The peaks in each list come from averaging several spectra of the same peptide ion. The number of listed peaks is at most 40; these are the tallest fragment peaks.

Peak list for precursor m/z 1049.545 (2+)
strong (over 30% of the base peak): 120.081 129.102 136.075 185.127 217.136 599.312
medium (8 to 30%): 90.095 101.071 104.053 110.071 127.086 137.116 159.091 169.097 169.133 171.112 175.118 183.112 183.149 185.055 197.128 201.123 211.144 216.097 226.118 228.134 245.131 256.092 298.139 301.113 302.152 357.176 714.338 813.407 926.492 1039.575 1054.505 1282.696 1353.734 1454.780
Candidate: MLGADGVTAGSVLLVDSVNNR[Label:13C(6)15N(4)], 0.99
Modified residues: a heavy SILAC label on R21 | Elemental formula: C81[13C]6H150N22[15N]4O31S | Monoisotopic mass: 2097.0764 Da | Explained intensity: 54% | Bond coverage: 11 of 20 | Source protein: Penicillin-binding protein activator LpoB (lpoB, P0AB38)
Marked peaks: 185.127: y1 | 599.312: y5 | 714.338: y6 | 813.407: y7 | 926.492: y8 | 1039.575: y9 | 1282.696: y12 | 1353.734: y13 | 1454.780: y14 | 245.131: b2 | 302.152: b3 | 217.136: a2 | 171.112: int LG | 183.112: int VT-18 | 201.123: int VT | 216.097: int AGS | 301.113: int GADG | 357.176: int LGAD | 104.053: Imm-M

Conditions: Sample organism: Escherichia coli. Fragmentation used: HCD.